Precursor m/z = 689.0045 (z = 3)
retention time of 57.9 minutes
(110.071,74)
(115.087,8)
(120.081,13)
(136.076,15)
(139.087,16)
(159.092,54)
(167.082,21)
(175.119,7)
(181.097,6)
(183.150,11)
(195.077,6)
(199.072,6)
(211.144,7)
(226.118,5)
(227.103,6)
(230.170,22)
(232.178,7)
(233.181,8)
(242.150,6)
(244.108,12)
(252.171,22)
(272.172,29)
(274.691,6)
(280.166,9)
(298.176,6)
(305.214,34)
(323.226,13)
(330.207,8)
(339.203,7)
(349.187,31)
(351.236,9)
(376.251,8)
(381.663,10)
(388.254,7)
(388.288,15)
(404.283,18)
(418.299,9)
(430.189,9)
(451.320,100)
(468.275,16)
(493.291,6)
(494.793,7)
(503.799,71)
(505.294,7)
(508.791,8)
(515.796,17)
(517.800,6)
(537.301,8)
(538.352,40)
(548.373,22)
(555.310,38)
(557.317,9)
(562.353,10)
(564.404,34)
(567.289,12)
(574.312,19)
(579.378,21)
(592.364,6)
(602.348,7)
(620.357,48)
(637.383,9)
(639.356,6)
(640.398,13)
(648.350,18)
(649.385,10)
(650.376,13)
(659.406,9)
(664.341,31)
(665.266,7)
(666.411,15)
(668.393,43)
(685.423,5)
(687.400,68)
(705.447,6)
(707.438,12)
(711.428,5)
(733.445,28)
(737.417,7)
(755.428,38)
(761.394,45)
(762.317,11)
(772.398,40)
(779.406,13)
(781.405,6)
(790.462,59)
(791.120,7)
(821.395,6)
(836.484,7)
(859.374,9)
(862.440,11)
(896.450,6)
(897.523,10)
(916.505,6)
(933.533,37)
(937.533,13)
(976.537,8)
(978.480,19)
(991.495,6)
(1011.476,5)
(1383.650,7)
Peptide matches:
1) (tmtpro)-VSEIGWETPPPES(ph)PR (99%)
PTMs: a TMTpro tag on the N-terminus and phosphorylation on S13; Monoisotopic mass: 2063.9890 Da; Matched intensity: 26%; Cleavages seen: 10 of 14; Taxon: Homo sapiens; Observed mass: 2063.992 Da; Cleavage: one end was not made by the enzyme; Order not shown by the fragments: S2-E3, E7-T8, P11-S13
What each peak is:
159.09	imm. W
175.12	y1
272.17	y2
305.21	tag ion
381.66	y6++
404.28	b1
430.19	y7++
567.29	y5-H3PO4
592.36	a3
602.35	b3-H2O
620.36	b3
664.34	y6-H3PO4
665.27	y5
705.45	a4
733.45	b4
761.39	y7-H3PO4
762.32	y6
790.46	b5
859.37	y7
862.44	y8-H3PO4
976.54	b6

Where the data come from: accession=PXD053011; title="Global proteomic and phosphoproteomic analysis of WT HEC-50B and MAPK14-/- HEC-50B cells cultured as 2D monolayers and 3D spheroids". The specimen is from Homo sapiens. CSK lysis, reduction/alkylation, LysC/trypsin digestion, TMTpro 16plex labelling, pooling, high pH reversed-phase fractionation, Fe-NTA phosphopeptide enrichment; nanoLC on Aurora C18, 100 min gradient, Orbitrap Exploris 480 turboTMTpro, HCD. The sample: strain: HEC-50B; material: cells; time: 12 days culture; extract: phosphopeptides (Fe-NTA enrichment); mixed conditions: wild type and MAPK14 knockout, 2D monolayer and 3D spheroid; fraction: 4. The sample was digested using trypsin. The measurements used Orbitrap Exploris 480 as the mass spectrometer and HCD for fragmentation.